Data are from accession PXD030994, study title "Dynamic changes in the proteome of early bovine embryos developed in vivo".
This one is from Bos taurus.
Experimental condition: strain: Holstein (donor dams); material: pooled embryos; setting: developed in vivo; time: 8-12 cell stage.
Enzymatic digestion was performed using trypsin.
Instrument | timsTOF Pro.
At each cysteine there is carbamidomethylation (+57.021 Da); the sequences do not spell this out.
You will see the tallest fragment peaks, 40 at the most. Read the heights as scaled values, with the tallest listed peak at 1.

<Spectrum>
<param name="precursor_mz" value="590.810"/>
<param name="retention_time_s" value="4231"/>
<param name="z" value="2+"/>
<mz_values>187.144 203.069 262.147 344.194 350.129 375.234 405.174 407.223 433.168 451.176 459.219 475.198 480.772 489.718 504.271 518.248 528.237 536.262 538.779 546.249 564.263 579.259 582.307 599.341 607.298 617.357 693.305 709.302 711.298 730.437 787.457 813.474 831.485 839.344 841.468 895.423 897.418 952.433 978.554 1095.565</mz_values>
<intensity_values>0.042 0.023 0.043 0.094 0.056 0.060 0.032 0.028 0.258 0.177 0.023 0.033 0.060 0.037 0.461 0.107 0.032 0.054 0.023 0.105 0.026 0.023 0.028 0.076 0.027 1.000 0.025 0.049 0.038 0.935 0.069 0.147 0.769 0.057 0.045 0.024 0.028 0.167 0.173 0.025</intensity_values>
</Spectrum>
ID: YADTLELLSR
ID confidence: medium, 75%
Measured neutral mass: 1179.605 Da
Ions assigned: 262.147: y2 | 375.234: y3 | 617.357: y5 | 730.437: y6 | 831.485: y7 | 350.129: b3 | 451.176: b4 | 564.263: b5 | 693.305: b6 | 599.341: y5-H2O | 813.474: y7-H2O | 433.168: b4-H2O | 546.249: b5-H2O | 536.262: a5 | 582.307: prec-NH3++